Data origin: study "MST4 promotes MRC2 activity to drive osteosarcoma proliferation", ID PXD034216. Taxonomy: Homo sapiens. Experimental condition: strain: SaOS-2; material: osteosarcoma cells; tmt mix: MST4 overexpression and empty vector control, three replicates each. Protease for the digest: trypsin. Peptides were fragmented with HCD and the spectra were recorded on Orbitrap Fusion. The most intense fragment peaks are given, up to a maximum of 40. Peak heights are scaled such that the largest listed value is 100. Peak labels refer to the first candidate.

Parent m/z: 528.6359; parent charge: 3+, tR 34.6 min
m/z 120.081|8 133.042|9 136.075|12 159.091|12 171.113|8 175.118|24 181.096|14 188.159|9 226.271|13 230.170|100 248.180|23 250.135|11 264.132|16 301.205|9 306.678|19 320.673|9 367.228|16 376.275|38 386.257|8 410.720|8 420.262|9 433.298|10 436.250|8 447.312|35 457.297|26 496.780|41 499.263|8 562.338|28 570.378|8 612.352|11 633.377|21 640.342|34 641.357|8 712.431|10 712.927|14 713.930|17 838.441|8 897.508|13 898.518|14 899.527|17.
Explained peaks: 376.275 [y1], 447.312 [y2], 562.338 [y3], 633.377 [y4], 367.228 [b1], 264.132 [b2++], 640.342 [b3], 320.673 [b3++], 838.441 [b5], 410.720 [b5-H2O++], 499.263 [a2], 612.352 [a3], 133.042 [imm C(cam)], 230.170 [intact tag]
Peptide call: [TMT6plex]-HC[Carbamidomethyl]LPTLADAK[TMT6plex] (0.99)
Mods: a TMT 6/10/11-plex tag on the N-terminus, carbamidomethylation on C2 and a TMT 6/10/11-plex tag on K10 | Precursor error: -3.0 ppm | Bond coverage: 8 of 9 | From protein: BRCA1-A complex subunit RAP80 (UIMC1, Q96RL1) | Location: 256-265 | Order not fixed by the main ion series: P4-T5